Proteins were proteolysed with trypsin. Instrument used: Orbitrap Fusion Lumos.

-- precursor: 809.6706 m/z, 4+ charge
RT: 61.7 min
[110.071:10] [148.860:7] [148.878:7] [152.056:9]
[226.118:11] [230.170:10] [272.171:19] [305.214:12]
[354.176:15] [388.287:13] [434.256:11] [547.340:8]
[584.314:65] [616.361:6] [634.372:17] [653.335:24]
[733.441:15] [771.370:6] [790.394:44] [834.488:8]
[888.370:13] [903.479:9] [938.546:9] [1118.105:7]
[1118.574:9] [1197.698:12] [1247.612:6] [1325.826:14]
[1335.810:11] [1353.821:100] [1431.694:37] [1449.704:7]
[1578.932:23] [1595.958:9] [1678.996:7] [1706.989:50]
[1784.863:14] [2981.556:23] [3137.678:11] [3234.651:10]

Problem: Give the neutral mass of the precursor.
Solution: Neutral mass: 3234.653 Da; formula: (m/z − 1.00728) × 4.

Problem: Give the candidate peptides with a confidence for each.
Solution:
1. (+304.21)-ELSVTSK(+304.21)PQQPSESQLHS(+79.97)PSQPR (99%)

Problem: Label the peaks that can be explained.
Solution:
| m/z | ion |
|---|---|
| 272.171 | y2 +PR |
| 584.314 | y5 +PSQ |
| 888.370 | y7 +HS(+79.97) |
| 434.256 | b1 +(+304.21)-E |
| 547.340 | b2 +L |
| 634.372 | b3 +S |
| 733.441 | b4 +V |
| 834.488 | b5 +T |
| 1353.821 | b7 +SK(+304.21) |
| 1578.932 | b9 +PQ |
| 1706.989 | b10 +Q |
| 1118.105 | b15 2+ |
| 653.335 | y6-H3PO4 |
| 790.394 | y7-H3PO4 |
| 903.479 | y8-H3PO4 |
| 1118.574 | y10-H3PO4 |
| 1247.612 | y11-H3PO4 |
| 1431.694 | y13-H3PO4 |
| 1784.863 | y16-H3PO4 |
| 616.361 | b3-H2O |
| 1335.810 | b7-H2O |
| 1325.826 | a7 |
| 1678.996 | a10 |
| 226.118 | PQ internal |
| 354.176 | PQQ internal |
| 110.071 | immonium H |
| 305.214 | cleaved tag |

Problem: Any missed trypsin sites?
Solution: None present.